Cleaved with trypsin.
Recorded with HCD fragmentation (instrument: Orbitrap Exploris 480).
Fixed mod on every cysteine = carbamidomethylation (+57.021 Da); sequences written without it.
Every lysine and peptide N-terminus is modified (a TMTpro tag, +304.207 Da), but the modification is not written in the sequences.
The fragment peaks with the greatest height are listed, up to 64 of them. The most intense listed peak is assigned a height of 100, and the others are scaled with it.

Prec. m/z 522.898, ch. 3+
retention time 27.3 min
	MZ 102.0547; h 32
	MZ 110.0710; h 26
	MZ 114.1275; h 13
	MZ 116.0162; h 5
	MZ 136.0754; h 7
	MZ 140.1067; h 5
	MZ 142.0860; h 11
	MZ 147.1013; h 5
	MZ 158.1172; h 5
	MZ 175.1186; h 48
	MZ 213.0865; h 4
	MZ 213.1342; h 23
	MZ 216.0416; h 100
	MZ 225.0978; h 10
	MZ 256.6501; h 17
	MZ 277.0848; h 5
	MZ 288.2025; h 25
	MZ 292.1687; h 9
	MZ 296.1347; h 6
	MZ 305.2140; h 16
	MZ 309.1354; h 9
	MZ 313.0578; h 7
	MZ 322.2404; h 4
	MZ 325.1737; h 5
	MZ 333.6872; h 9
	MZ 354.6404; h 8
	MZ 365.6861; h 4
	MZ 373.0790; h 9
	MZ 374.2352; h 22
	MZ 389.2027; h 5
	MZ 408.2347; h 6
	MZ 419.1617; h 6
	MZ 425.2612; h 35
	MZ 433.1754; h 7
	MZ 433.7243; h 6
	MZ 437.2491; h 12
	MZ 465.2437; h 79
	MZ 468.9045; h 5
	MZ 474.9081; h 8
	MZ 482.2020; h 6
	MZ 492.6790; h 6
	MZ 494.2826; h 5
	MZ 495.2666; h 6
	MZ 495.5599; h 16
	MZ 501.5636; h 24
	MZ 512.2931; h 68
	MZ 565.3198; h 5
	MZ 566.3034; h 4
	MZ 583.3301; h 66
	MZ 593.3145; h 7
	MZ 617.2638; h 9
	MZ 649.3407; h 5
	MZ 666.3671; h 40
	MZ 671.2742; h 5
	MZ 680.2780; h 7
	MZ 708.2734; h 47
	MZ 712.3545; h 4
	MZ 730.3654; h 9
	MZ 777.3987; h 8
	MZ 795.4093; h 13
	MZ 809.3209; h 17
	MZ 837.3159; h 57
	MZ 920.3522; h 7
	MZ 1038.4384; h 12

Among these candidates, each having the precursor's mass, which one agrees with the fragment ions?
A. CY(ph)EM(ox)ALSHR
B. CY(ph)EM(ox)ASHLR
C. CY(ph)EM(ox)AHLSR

The answer is B. Totals of matched b and y ions: 10 for A, 13 for B and 10 for C.

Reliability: 99%
Fragment assignments: 216.0416 immonium Y(ph), 465.2437 b1, 512.2931 y4, 583.3301 y5, 837.3159 b3, 175.1186 y1, 708.2734 b2, 666.3671 y6-CH4SO, 425.2612 y3, 102.0547 immonium E, 110.0710 immonium H, 288.2025 y2, 501.5636 p-CH4SO(3+), 213.1342 y3(2+), 809.3209 a3, 256.6501 y4(2+), 305.2140 intact tag, 795.4093 y7-CH4SO, 437.2491 a1, 1038.4384 y8-CH4SO, 225.0978 int(SH), 333.6872 y6-CH4SO(2+), 373.0790 int(Y(ph)E), 292.1687 y5(2+), 730.3654 y6, 680.2780 a2, 920.3522 b4-CH4SO, 136.0754 immonium Y, 408.2347 y3-NH3, 495.2666 y4-NH3, 296.1347 int(ASH), 277.0848 int(EM(ox)), 565.3198 y5-H2O, 494.2826 y4-H2O, 365.6861 y6(2+), 566.3034 y5-NH3, 712.3545 y6-H2O